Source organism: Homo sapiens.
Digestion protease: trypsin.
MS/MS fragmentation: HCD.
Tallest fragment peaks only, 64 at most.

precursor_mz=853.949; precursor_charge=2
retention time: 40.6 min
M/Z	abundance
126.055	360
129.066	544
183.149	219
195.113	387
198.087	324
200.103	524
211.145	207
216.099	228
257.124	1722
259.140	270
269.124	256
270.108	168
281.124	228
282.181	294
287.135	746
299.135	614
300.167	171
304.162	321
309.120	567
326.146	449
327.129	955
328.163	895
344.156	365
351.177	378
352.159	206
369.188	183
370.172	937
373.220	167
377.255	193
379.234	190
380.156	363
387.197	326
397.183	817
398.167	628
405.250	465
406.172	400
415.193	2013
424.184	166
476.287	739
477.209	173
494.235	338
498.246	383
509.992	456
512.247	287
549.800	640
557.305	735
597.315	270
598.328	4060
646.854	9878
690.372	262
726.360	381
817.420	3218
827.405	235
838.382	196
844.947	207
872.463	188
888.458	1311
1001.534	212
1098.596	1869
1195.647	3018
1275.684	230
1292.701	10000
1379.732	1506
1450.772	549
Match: GAQASPPPIAPYPSPTR, confident, 99%
Intensity explained: 84%
Protein's organism: Homo sapiens
Order not fixed by the main ion series: G1-A2, P11-Y12, P13-S14, P15-R17
Peak identities: b2 129.066 | PI-CO internal 183.149 | PP internal 195.113 | AQ internal 200.103 | PI internal 211.145 | b3 257.124 | y2-NH3 259.140 | QAS-H2O internal 269.124 | PIA internal 282.181 | QAS internal 287.135 | a4 300.167 | b4 328.163 | y3 373.220 | PPIA internal 379.234 | a5 387.197 | b5-H2O 397.183 | b5-NH3 398.167 | PPPI internal 405.250 | b5 415.193 | PPPIA internal 476.287 | b6-H2O 494.235 | b6 512.247 | y10++ 549.800 | y5 557.305 | y11++ 598.328 | y12++ 646.854 | y13++ 690.372 | y7 817.420 | precursor-H2O++ 844.947 | b10-H2O 872.463 | y8 888.458 | y9 1001.534 | y10 1098.596 | y11 1195.647 | y12-NH3 1275.684 | y12 1292.701 | y13 1379.732 | y14 1450.772